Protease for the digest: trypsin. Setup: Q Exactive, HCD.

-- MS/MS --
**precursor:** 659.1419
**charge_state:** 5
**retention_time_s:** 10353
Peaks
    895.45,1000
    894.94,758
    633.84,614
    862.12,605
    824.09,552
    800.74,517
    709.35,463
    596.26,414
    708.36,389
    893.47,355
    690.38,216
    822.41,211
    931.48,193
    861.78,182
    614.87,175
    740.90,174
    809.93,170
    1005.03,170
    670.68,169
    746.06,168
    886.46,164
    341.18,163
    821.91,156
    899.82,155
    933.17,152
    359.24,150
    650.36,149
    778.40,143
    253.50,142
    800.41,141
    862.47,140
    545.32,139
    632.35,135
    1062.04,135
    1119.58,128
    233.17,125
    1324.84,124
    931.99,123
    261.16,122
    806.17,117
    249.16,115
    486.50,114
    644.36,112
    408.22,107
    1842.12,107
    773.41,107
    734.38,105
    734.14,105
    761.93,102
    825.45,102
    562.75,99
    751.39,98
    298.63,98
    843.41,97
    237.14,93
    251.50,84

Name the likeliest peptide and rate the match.
AC[+57.0215]QHVILAYLNFDKC[+57.0215]TELRVESVWALR, high, 99%

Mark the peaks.
298.63 b_5++
359.24 y_3+
545.32 y_4+
596.26 b_5+
614.87 y_10++
708.36 y_17+++
709.35 b_6+
746.06 y_18+++
778.40 b_19+++
800.41 y_19+++
809.93 y_13++
824.09 y_20+++
861.78 y_21+++
893.47 b_8+
931.48 y_15++
1005.03 y_16++
1062.04 y_17++

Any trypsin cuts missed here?
Missed sites: 2, after K14 and R19.

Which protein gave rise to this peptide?
Vitellogenin (NEMVEDRAFT_v1g205229, A7S177), residues 577 to 603.

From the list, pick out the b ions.
b5, b6, b8 and b19.

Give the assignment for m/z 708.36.
The m/z 708.36 peak is y_17+++, meaning the last 17 residues (NFDKCTELRVESVWALR), charge 3+.